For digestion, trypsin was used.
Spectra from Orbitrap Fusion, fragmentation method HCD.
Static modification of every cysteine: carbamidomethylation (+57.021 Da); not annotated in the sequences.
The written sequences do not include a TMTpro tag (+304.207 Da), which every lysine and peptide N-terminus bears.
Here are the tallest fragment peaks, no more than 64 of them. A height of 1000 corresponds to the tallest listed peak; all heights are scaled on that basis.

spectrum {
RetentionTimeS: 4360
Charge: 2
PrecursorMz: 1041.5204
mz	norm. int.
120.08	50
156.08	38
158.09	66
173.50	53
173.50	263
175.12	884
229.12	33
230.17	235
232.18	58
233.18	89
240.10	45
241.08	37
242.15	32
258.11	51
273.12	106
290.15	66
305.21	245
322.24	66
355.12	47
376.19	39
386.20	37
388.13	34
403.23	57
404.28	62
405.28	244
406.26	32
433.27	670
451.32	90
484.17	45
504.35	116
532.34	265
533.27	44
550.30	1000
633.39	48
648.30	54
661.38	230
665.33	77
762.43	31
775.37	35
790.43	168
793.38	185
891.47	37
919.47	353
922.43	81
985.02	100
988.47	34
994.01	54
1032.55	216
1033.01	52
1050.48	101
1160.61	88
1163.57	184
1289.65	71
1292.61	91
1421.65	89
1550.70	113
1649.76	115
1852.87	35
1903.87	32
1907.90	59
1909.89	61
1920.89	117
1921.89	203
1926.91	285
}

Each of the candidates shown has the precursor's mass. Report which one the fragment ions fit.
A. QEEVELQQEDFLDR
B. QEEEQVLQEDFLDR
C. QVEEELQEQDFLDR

It's C: QVEEELQEQDFLDR. Series b and y, matched ions: 16 for A, 10 for B and 22 for C.

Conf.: near certain
What each peak is:
175.12,y1+ +R
290.15,y2+ +D
403.23,y3+ +L
550.30,y4+ +F
665.33,y5+ +D
793.38,y6+ +Q
922.43,y7+ +E
1050.48,y8+ +Q
1163.57,y9+ +L
1292.61,y10+ +E
1421.65,y11+ +E
1550.70,y12+ +E
1649.76,y13+ +V
433.27,b1+ +Q
532.34,b2+ +V
661.38,b3+ +E
790.43,b4+ +E
919.47,b5+ +E
1032.55,b6+ +L
1160.61,b7+ +Q
1289.65,b8+ +E
1907.90,b13+
158.09,y1-NH3+
273.12,y2-NH3+
386.20,y3-NH3+
533.27,y4-NH3+
648.30,y5-NH3+
775.37,y6-H2O+
405.28,a1+
504.35,a2+
633.39,a3+
762.43,a4+
891.47,a5+
1033.01,precursor-NH3++
229.12,int(VE)
240.10,int(QE-H2O)
242.15,int(LQ)
258.11,int(QE)
376.19,int(DFL)
388.13,int(EEE)
120.08,imm. F
305.21,intact tag